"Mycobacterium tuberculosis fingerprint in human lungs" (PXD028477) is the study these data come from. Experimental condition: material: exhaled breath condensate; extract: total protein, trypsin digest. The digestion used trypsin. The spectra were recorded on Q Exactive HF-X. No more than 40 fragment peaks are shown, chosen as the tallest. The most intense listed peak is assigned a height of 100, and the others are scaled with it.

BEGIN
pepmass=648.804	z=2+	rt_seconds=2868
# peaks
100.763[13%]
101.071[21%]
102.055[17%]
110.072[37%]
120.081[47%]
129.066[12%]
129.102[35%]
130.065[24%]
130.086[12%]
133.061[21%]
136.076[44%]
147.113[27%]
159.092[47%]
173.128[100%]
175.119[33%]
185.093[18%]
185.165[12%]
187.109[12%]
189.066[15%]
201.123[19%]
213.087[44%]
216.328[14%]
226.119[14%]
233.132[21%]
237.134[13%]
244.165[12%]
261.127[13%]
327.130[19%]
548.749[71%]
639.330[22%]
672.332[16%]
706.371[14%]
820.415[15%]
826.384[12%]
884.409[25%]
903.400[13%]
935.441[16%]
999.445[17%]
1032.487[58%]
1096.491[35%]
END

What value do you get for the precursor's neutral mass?
1295.593 Da, found by subtracting 1.00728 from the m/z and multiplying the difference by 2.

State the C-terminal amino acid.
Arginine, R.

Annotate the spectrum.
{"y1 +R": 175.119, "y5": 639.330, "y7 +NM": 884.409, "y8 +D": 999.445, "y9 +P": 1096.491, "y9^2": 548.749, "b2 +TV": 201.123, "y6-CH4SO": 706.371, "y7-CH4SO": 820.415, "y8-CH4SO": 935.441, "y9-CH4SO": 1032.487, "a2": 173.128, "int(PDN)": 327.130, "immonium F": 120.081}

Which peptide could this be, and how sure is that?
TVPDNMGM(+15.99)LFR - very likely, 85%

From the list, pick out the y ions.
y1, y5, y7, y8 and y9.